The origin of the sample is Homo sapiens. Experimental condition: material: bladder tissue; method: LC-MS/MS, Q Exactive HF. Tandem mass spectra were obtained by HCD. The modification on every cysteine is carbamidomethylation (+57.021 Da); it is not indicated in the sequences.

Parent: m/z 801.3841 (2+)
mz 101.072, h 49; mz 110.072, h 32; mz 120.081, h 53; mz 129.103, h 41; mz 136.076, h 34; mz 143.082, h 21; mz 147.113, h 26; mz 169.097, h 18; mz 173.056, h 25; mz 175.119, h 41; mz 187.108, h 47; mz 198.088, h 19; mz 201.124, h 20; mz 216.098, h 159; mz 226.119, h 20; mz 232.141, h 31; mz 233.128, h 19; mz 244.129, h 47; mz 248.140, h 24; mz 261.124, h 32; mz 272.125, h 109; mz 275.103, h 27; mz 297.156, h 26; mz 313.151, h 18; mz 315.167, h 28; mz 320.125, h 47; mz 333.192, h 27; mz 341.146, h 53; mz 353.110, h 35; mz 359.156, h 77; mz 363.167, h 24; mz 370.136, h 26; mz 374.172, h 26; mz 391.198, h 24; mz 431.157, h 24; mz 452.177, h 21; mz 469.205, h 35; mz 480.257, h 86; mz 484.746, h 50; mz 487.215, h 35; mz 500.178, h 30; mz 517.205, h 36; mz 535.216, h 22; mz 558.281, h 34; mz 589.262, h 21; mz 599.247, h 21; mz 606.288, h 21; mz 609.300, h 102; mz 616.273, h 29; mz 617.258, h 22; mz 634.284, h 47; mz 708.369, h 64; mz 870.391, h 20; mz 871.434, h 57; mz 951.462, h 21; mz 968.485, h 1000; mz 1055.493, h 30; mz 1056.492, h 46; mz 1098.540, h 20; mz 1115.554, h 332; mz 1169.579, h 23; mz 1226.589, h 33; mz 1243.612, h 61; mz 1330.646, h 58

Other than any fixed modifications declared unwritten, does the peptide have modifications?
No, none.

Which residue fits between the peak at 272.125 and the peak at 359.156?
Here the gap is 87.031, a match for serine (S) with its residue mass of 87.032.

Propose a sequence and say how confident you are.
GDVSQFPYVEFTGR
Est. probability: 0.99

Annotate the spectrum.
968.49 y8
1115.55 y9
216.10 int SQ
272.13 b3
609.30 y5
480.26 y4
359.16 b4
708.37 y6
1243.61 y10
1330.65 y11
871.43 y7
341.15 b4-H2O
120.08 imm F
484.75 y8 2+
101.07 imm Q
634.28 b6
244.13 a3
187.11 int VS
175.12 y1
469.21 b5-H2O
487.22 b5
558.28 y9 2+
136.08 imm Y
1226.59 y10-NH3
261.12 int PY
232.14 y2
616.27 b6-H2O
315.17 int VSQ
333.19 y3
297.16 int VSQ-H2O
173.06 b2
363.17 int SQF
617.26 b6-NH3
606.29 a6
951.46 y8-NH3
233.13 int PY-CO
198.09 int SQ-H2O
169.10 int VS-H2O

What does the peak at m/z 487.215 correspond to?
The ion at m/z 487.215 is b5, corresponding to the first 5 residues (GDVSQ), charge 1+.

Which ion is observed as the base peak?
At m/z 968.485 the ion is y8, which denotes the last 8 residues (PYVEFTGR), charge 1+.

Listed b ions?
b2, b3, b4, b5 and b6.